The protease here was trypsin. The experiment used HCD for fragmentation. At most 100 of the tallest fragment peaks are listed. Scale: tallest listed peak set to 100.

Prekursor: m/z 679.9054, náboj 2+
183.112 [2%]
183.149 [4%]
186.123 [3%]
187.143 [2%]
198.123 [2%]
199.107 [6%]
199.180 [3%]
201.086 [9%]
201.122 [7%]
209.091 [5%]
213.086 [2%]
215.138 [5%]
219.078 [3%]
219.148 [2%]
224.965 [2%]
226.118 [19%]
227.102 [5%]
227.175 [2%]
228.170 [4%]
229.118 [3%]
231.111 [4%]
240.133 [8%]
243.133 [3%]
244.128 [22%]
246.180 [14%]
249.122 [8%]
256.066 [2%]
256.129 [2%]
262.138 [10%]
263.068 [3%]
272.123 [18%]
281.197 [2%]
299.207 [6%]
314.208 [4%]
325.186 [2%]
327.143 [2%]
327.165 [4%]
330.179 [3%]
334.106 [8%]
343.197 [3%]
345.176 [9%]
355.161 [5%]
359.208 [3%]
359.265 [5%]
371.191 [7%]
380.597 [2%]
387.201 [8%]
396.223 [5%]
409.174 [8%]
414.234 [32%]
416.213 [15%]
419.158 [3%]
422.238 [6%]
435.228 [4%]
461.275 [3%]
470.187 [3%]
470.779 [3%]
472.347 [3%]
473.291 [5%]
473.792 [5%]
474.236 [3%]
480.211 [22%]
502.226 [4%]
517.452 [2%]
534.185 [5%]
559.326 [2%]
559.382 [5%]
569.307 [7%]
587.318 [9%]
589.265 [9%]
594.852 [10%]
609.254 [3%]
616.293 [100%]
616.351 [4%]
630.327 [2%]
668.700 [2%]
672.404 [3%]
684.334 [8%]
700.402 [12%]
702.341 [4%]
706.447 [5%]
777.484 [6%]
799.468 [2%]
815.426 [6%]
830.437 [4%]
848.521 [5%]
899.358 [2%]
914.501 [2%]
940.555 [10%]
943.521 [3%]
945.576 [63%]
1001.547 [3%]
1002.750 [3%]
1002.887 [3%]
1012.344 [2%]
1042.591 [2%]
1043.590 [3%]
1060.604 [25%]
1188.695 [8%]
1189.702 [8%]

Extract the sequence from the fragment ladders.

The precursor at m/z 679.9054 with charge 2+ has a neutral mass of 1357.796 Da.

y ladder, read from the C-terminal end, beginning with water plus a proton (19.018):
y2 246.180: +227.162 = a gap, perhaps K + V
y3 359.265: +113.085 = L/I
y4 472.347: +113.082 = L/I
y5 559.382: +87.035 = S
y6 706.447: +147.065 = F
y7 777.484: +71.037 = A
y8 848.521: +71.037 = A
y9 945.576: +97.055 = P
y10 1060.604: +115.028 = D
y11 1188.695: +128.091 = K
Final y -> MH+: 170.11 = a gap, perhaps A + V, or G + L/I

b series (read from the N-terminus; start 1.007, a proton):
b 299.207: +298.200 = an unassigned stretch
b 414.234: +115.027 = D

Putting the steps together: [gap 170.11]KDPAAFSLL[gap 227.162]. This is not a full sequence. L stands for leucine or isoleucine, which have the same mass.

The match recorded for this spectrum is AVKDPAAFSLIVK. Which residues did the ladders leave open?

170.11: AV, 170.106 by calculation
227.162: VK, 227.163 by calculation
The whole peptide comes to 1357.797 Da, against 1357.796 measured.

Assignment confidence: 99%
Peak annotations: y2 = 246.18; y3 = 359.27; y4 = 472.35; y5 = 559.38; y6 = 706.45; y7 = 777.48; y8 = 848.52; y9 = 945.58; y9++ = 473.29; y10 = 1060.60; y11 = 1188.70; y11++ = 594.85; b3 = 299.21; b4 = 414.23; y2-H2O = 228.17; y10-H2O = 1042.59; b3-H2O = 281.20; b4-H2O = 396.22; b9-H2O++ = 435.23; int(PAA) = 240.13; int(SLI) = 314.21; int(VKD) = 343.20; int(DPAA) = 355.16; int(PAAF) = 387.20; int(FSLI) = 461.28; int(PAAFS) = 474.24; int(PAAFSL) = 587.32; y9++ isotope = 473.79; y10-H2O isotope = 1043.59; y11 isotope = 1189.70